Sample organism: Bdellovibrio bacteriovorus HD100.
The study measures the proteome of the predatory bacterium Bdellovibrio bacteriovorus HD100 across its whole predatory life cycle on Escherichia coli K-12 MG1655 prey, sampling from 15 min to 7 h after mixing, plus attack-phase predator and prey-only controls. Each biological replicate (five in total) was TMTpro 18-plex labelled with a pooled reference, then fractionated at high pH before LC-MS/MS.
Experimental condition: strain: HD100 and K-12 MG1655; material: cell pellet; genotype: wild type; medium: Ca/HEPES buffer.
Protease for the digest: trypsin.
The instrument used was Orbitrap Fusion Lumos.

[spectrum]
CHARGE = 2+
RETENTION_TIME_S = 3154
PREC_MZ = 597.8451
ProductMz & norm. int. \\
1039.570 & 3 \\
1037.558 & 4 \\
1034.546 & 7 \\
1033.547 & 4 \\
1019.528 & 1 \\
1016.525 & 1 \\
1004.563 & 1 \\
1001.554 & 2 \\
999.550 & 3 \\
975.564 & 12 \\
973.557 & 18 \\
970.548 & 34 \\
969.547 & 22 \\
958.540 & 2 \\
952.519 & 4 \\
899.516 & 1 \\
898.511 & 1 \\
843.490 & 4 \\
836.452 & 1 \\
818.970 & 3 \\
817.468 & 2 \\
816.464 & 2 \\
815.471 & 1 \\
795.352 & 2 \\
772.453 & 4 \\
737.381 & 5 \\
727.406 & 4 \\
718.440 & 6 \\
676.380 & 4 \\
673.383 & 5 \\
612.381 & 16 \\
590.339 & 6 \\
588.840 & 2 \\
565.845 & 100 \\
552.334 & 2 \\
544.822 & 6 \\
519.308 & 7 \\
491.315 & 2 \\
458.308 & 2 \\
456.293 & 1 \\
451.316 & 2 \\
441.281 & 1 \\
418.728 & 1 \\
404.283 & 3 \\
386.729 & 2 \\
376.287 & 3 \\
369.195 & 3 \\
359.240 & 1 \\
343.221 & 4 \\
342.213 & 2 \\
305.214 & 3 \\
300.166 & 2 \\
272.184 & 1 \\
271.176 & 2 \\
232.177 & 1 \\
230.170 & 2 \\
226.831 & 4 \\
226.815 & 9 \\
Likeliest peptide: (tmtpro)-VDAM(ox)VALR
P(correct): 0.90
PTMs: a TMTpro tag on the N-terminus and oxidation on M4 | Formula: C45[13C]7H92N12[15N]2O15S | Bonds covered: 4 of 7 | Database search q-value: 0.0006 | Residues the ladder does not order: A3-M4, A6-R8
Peaks accounted for:
y3: 359.240
y4: 458.308
y6: 676.380
b1: 404.283
b2: 519.308
b4: 737.381
b5: 836.452
y2-NH3: 271.176
y3-NH3: 342.213
y4-NH3: 441.281
y6-CH4SO: 612.381
y7-CH4SO: 727.406
b4-CH4SO: 673.383
b5-CH4SO: 772.453
b6-CH4SO: 843.490
a1: 376.287
a2: 491.315
prec-CH4SO 2+: 565.845
prec-H2O 2+: 588.840
whole tag: 305.214